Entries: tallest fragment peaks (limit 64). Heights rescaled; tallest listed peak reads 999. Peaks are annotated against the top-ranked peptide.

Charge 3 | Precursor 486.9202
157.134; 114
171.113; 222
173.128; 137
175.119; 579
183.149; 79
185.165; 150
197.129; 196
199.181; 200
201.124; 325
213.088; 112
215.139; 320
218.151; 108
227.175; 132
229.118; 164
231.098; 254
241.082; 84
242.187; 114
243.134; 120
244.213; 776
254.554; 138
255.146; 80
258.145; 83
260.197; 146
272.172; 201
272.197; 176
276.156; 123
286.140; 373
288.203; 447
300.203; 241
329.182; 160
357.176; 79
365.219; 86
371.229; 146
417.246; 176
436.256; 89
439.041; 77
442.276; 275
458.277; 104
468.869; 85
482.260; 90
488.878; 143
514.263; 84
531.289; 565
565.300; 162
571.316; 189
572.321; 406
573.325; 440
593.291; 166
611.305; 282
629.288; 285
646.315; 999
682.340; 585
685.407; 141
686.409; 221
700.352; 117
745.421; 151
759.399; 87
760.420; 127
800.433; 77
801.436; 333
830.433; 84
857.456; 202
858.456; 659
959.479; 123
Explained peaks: 175.119: y1 +R, 288.203: y2 +I, 417.246: y3 +E, 531.289: y4 +N, 646.315: y5 +D, 759.399: y6 +I, 830.433: y7 +A, 959.479: y8 +E, 700.352: b6, 514.263: y4-NH3, 629.288: y5-NH3, 241.082: b2-H2O, 482.260: b4-H2O, 611.305: b5-H2O, 682.340: b6-H2O, 231.098: a2, 329.182: internal KEA, 357.176: internal NEI, 371.229: internal ELK
Candidate: EELKEAIDNEIR [99%]
Modifications: none; Chemical formula: C61H103N17O24; Explained intensity: 37%; Bonds covered: 8 of 11; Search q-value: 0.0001; From protein: J domain-containing protein (EHI_188910, C4M2V8); Position in protein: 732-743; Organism: Entamoeba histolytica; Observed mass: 1457.739 Da; Order not fixed by the main ion series: E1-K4

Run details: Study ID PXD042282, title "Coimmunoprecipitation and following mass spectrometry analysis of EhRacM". Source organism: Entamoeba histolytica HM-1:IMSS. Recorded for this sample: strain: HM-1:IMSS; material: trophozoites; genotype: HA-EhRacM overexpression; treatment: DSP crosslinking; medium: BIS medium; extract: anti-HA co-immunoprecipitation eluate. Digestion: trypsin. The mass spectrometer was Orbitrap Fusion Lumos.